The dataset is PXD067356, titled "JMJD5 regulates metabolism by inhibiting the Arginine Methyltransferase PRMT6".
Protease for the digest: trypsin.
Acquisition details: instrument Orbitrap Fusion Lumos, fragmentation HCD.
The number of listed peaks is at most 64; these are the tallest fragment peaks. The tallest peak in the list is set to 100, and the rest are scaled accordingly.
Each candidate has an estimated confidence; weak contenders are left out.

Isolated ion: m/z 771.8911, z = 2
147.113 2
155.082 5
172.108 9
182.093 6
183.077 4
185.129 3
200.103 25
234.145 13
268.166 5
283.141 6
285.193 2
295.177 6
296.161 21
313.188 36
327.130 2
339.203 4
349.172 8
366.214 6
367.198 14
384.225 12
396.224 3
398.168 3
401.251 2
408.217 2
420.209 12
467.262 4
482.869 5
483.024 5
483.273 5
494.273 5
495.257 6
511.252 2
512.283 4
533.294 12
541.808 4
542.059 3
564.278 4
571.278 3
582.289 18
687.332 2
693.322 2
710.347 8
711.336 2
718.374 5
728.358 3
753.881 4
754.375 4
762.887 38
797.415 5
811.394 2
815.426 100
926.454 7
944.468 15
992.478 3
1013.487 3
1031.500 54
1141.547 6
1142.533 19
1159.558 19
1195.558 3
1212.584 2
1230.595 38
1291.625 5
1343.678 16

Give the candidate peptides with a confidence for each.
QALAQSEPGQLADSK, probability 0.99

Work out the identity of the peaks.
147.113 → y1
155.082 → PG internal
172.108 → a2
182.093 → b2-H2O
183.077 → b2-NH3
185.129 → AL internal
200.103 → b2
234.145 → y2
283.141 → PGQ internal
285.193 → a3
295.177 → b3-H2O
296.161 → b3-NH3
313.188 → b3
349.172 → y3
366.214 → b4-H2O
367.198 → b4-NH3
384.225 → b4
396.224 → PGQL internal
408.217 → y8 2+
420.209 → y4
467.262 → PGQLA internal
494.273 → b5-H2O
495.257 → b5-NH3
512.283 → b5
533.294 → y5
571.278 → y11-H2O 2+
582.289 → b6-NH3
710.347 → b7-H2O
711.336 → b7-NH3
718.374 → y7
728.358 → b7
762.887 → parent-H2O 2+
797.415 → y8-H2O
815.426 → y8
926.454 → y9-H2O
944.468 → y9
992.478 → b10-H2O
1013.487 → y10-H2O
1031.500 → y10
1141.547 → y11-H2O
1142.533 → y11-NH3
1159.558 → y11
1212.584 → y12-H2O
1230.595 → y12
1291.625 → b13-H2O
1343.678 → y13

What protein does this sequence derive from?
DNA annealing helicase and endonuclease ZRANB3 (ZRANB3, Q5FWF4, Homo sapiens), residues 687 to 701.